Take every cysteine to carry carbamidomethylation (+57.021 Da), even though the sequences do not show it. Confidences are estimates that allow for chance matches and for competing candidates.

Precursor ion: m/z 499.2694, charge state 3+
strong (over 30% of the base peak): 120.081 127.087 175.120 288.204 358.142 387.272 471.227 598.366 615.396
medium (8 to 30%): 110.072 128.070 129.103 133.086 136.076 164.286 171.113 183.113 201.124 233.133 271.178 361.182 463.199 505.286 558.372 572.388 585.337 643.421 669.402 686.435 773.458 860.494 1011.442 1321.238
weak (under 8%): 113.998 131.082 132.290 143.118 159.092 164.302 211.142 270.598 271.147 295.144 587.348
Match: EVM(+15.99)LFSSAGK(+43.01)VIR
Chance of being right: 0.90
Chemical formula: C65H110N18O20S
Calculated mass: 1494.7864 Da
Precursor error: -0.1 ppm
Share of listed intensity explained: 65%
Bonds covered: 8 of 12
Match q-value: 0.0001
Source protein: DNA gyrase subunit A (gyrA, P48372)
Precursor neutral mass: 1494.786 Da
Labelled peaks: 120.081 (immonium F), 175.120 (y1), 201.124 (a2), 271.178 (y2-NH3), 288.204 (y2), 358.142 (b3-H2O), 387.272 (y3), 471.227 (b4-H2O), 558.372 (y4), 598.366 (y5-NH3), 615.396 (y5), 669.402 (y6-NH3), 686.435 (y6), 773.458 (y7), 860.494 (y8)

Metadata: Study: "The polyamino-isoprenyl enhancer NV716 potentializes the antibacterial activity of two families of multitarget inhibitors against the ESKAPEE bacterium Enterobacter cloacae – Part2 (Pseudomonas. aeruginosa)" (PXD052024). Sample from Pseudomonas aeruginosa BWHPSA046. Recorded for this sample: strain: PAO1; material: total cell lysate; extract: streptavidin enrichment of desthiobiotin-clicked proteins. Digestion: trypsin. MS instrument: Q Exactive Plus. The peak lists were processed by MaxQuant, which moves fragments of known charge to their 1+ m/z.